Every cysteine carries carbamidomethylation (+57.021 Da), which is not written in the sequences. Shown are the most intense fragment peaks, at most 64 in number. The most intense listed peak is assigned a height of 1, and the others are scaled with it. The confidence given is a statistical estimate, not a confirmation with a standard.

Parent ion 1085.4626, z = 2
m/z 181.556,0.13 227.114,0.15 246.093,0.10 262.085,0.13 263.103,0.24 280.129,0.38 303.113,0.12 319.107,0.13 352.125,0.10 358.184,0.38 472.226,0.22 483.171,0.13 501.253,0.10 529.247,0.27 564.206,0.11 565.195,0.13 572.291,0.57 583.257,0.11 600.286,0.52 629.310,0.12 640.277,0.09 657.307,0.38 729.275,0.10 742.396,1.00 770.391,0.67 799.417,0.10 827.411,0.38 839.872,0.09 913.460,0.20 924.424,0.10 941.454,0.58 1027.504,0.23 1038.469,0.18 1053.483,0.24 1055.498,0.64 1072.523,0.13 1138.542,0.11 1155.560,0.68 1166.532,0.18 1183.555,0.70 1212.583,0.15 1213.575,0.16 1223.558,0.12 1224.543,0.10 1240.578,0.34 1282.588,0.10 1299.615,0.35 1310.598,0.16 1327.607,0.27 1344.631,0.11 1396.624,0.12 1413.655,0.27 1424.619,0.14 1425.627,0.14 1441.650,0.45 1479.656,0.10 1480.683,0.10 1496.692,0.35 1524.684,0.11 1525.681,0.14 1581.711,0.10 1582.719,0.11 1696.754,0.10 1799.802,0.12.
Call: NSRGGGAGLGNNQGSNM(+15.99)GGGMNF
Chance of being right: 0.60
Also possible: NSRGGGAGLGNNQGSNMGGGM(+15.99)NF (confidence 0.40)
These differ only in where the modification sits.
Taxon: Homo sapiens
Neutral mass: 2168.911 Da
Fragment matches (first sequence): 246.093 MN internal; 262.085 NM(+15.99) internal; 263.103 y2-NH3; 280.129 y2; 303.113 GMN internal; 319.107 NM(+15.99)G internal; 358.184 b3; 472.226 b5; 501.253 a6; 529.247 b6; 572.291 a7; 583.257 b7-NH3; 600.286 b7; 629.310 a8; 640.277 b8-NH3; 657.307 b8; 729.275 y7; 742.396 a9; 770.391 b9; 799.417 a10; 827.411 b10; 913.460 a11; 924.424 b11-NH3; 941.454 b11; 1027.504 a12; 1038.469 b12-NH3; 1055.498 b12; 1155.560 a13; 1166.532 b13-NH3; 1183.555 b13; 1212.583 a14; 1223.558 b14-NH3; 1240.578 b14; 1299.615 a15; 1327.607 b15; 1413.655 a16; 1424.619 b16-NH3; 1425.627 b16-NH3 isotope; 1441.650 b16; 1524.684 b17-CH4SO; 1525.681 b17-CH4SO isotope; 1581.711 b18-CH4SO; 1582.719 b18-CH4SO isotope

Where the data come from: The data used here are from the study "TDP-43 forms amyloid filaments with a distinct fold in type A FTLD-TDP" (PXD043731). organism=Homo sapiens. Enzymatic digestion was performed using chymotrypsin. For these measurements the instrument was Orbitrap Eclipse and fragmentation was done by HCD.